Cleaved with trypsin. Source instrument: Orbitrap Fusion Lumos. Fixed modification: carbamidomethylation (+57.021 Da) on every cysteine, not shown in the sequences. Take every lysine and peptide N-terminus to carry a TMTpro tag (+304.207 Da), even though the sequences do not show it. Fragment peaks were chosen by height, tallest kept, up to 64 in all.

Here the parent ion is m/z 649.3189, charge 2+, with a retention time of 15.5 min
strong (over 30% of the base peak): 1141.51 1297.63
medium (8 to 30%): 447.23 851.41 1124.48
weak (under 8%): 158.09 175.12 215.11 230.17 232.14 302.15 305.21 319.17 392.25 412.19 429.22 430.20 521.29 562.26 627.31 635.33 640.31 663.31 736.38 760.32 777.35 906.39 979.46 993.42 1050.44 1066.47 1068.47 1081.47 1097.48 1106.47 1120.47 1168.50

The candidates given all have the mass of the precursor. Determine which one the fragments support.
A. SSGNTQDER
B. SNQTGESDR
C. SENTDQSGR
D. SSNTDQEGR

The answer is SENTDQSGR, option C.

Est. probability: 99%
Assignments:
158.09  y1-17
175.12  y1
215.11  y2-17
232.14  y2
302.15  y3-17
305.21  intact tag
319.17  y3
392.25  b1
429.22  y4-18
430.20  y4-17
447.23  y4
521.29  b2
562.26  y5
635.33  b3
640.31  precursor-18^2+
663.31  y6
736.38  b4
760.32  y7-17
777.35  y7
851.41  b5
906.39  y8
979.46  b6
1297.63  precursor